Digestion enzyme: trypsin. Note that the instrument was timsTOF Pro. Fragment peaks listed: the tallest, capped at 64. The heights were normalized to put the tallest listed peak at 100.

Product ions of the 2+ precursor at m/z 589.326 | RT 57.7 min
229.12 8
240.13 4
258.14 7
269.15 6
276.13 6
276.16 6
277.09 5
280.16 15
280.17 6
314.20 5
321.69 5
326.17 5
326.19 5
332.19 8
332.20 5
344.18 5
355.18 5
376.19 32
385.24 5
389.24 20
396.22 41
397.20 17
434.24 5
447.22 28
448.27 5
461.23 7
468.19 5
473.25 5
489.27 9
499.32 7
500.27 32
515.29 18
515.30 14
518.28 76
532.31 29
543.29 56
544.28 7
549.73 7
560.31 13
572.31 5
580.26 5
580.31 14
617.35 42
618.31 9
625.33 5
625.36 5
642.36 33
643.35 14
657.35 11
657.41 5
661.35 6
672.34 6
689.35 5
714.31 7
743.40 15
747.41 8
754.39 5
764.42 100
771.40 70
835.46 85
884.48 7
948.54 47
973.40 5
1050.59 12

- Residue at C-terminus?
  Lysine (K)

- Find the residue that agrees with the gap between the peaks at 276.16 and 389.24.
  The spacing of 113.08 matches leucine or isoleucine (L/I), whose residue mass is 113.08.

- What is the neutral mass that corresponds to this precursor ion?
  The calculation (m/z − 1.00728) × 2 returns 1176.637 Da.

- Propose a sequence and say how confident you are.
  QTLAFVEIEK [almost certain]

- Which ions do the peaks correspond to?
  764.42 -> y6 | 835.46 -> y7 | 518.28 -> y4 | 771.40 -> b7-H2O | 543.29 -> b5-H2O | 948.54 -> y8 | 617.35 -> y5 | 396.22 -> b4-H2O | 642.36 -> b6-H2O | 376.19 -> FVE internal | 500.27 -> y4-H2O | 447.22 -> AFVE internal | 389.24 -> y3 | 397.20 -> b4-NH3 | 580.31 -> precursor-H2O 2+ | 643.35 -> b6-NH3 | 489.27 -> FVEI internal | 229.12 -> VE internal | 332.19 -> LAF internal | 258.14 -> y2-H2O | 884.48 -> b8-H2O | 544.28 -> b5-NH3 | 276.16 -> y2 | 326.17 -> b3-NH3

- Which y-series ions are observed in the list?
  y2, y3, y4, y5, y6, y7 and y8.

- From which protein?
  Vitellogenin (LOC113039914, A0A6P6J2U4, Carassius auratus), residues 260 to 269 (other genes whose proteins hold it: 26).

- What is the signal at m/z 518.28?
  That's y4 at m/z 518.28, in other words the last 4 residues (EIEK), charge 1+.

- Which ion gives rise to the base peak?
  mz=764.42; ion=y6; description=the last 6 residues (FVEIEK), charge 1+